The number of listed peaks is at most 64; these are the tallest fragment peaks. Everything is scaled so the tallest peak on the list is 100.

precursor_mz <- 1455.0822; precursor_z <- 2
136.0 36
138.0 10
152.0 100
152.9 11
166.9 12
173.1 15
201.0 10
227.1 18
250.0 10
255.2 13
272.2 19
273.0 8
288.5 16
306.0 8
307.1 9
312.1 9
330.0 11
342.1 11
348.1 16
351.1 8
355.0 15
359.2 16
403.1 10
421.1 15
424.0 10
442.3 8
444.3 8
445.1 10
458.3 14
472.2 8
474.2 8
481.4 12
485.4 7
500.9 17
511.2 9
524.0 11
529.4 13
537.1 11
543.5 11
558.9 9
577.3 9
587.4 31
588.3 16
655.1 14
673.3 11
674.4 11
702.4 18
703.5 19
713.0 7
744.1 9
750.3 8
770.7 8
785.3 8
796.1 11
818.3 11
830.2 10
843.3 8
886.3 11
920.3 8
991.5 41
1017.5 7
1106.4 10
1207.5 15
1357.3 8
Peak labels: [(136.0, "Y immonium"), (173.1, "a2"), (201.0, "b2"), (255.2, "y2-NH3"), (272.2, "y2"), (359.2, "y3"), (458.3, "y4"), (485.4, "b5-H2O"), (587.4, "y5"), (588.3, "y5 13C"), (673.3, "b7-H2O"), (674.4, "b7-NH3"), (702.4, "y6"), (991.5, "y9"), (1106.4, "y10"), (1207.5, "y11")]
Ranked matches:
- SISQSSTDSYSSAAS[+79.9663]YTDSSDDEVSPR - 20%
- SISQS[+79.9663]STDSYSSAASYTDSSDDEVSPR - 15%
- SISQSS[+79.9663]TDSYSSAASYTDSSDDEVSPR - 10%
- SISQSSTDSYSS[+79.9663]AASYTDSSDDEVSPR - 10%
- something else - 45%
Positional isomers that this scan does not fully resolve.

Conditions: The sample analysed here came from Mus musculus. The data come from Orbitrap Fusion Lumos. Fragment m/z values are accurate only to about 0.5.